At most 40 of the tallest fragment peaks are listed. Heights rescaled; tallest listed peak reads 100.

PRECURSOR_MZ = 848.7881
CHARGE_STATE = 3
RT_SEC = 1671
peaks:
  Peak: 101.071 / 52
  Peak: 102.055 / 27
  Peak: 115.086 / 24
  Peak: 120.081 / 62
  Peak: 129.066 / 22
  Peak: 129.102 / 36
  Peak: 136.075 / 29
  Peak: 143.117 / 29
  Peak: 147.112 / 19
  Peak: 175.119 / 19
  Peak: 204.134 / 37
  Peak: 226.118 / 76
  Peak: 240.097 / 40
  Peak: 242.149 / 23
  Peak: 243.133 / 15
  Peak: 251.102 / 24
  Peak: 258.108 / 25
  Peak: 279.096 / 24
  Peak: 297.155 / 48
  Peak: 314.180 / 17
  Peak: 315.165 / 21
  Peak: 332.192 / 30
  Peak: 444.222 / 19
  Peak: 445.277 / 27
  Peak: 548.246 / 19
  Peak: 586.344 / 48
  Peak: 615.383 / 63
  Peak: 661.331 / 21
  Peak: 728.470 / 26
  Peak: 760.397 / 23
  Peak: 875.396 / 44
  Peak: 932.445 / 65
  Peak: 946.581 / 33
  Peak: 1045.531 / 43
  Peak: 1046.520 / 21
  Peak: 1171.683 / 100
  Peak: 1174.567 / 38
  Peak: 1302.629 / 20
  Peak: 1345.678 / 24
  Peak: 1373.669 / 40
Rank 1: FREDIVDGLEQAPQAFIGLLQGK
Reliability: very strong
Calculated monoisotopic mass: 2543.3384 Da; Mass error: +1.6 ppm; Matched intensity: 83%; Bond coverage: 15 of 22; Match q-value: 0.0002; Observed mass: 2543.342 Da
Peaks accounted for:
101.071  imm Q
102.055  imm E
120.081  imm F
129.102  y1-H2O
147.112  y1
204.134  y2
226.118  int(PQ)
240.097  int(EQ-H2O)
242.149  int(LQ)
243.133  int(LE)
258.108  int(EQ)
297.155  int(QAP)
314.180  y3-H2O
315.165  y3-NH3
332.192  y3
444.222  int(PQAF)
445.277  y4
548.246  b4
586.344  y11(2+)
615.383  y6
661.331  b5
728.470  y7
760.397  b6
932.445  b8
946.581  y9
1045.531  b9
1171.683  y11
1174.567  b10
1302.629  b11
1345.678  a12
1373.669  b12

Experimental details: Protease: trypsin. The instrument was Q Exactive HF, and the fragmentation method was HCD.